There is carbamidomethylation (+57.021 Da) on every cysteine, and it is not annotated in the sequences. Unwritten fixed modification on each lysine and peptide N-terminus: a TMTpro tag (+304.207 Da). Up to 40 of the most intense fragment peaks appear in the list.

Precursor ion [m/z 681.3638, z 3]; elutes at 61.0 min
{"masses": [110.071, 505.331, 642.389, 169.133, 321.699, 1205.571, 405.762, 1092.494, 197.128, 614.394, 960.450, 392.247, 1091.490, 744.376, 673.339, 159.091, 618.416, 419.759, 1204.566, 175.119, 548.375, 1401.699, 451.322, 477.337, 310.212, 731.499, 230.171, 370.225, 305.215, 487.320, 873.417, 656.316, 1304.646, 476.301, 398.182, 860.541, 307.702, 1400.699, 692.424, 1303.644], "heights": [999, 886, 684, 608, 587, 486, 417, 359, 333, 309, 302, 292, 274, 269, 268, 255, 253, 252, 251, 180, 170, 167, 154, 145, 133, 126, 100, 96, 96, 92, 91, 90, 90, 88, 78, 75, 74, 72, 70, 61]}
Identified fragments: 175.119 = y1 +R | 673.339 = y5 | 744.376 = y6 +A | 873.417 = y7 +E | 960.450 = y8 +S | 1091.490 = y9 +M | 1204.566 = y10 +L | 1303.644 = y11 +V | 1400.699 = y12 +P | 392.247 = b1 +S | 505.331 = b2 +L | 642.389 = b3 +H | 321.699 = b3++ | 370.225 = b4++ +P | 419.759 = b5++ +V | 476.301 = b6++ +L | 656.316 = y5-NH3 | 487.320 = b2-H2O | 477.337 = a2 | 614.394 = a3 | 169.133 = PV-CO internal | 197.128 = PV internal | 310.212 = PVL internal | 398.182 = PWN internal | 110.071 = imm(H) | 159.091 = imm(W) | 305.215 = cleaved tag | 1092.494 = y9 13C | 1304.646 = y11 13C
Best hit: SLHPVLMSEAPWNTR, probability 99%
Modifications: only the fixed ones
Elemental formula: C85[13C]7H145N23[15N]2O25S
Bond coverage: 11 of 14
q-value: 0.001
From protein: Actin-like protein 6A (ACTL6A, O96019)
Position in protein: 116-130

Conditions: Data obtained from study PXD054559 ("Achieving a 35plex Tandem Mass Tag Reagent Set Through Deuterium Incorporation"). Organism: Homo sapiens. Recorded for this sample: material: cells. Digestion was done with trypsin. Precursors were fragmented using HCD.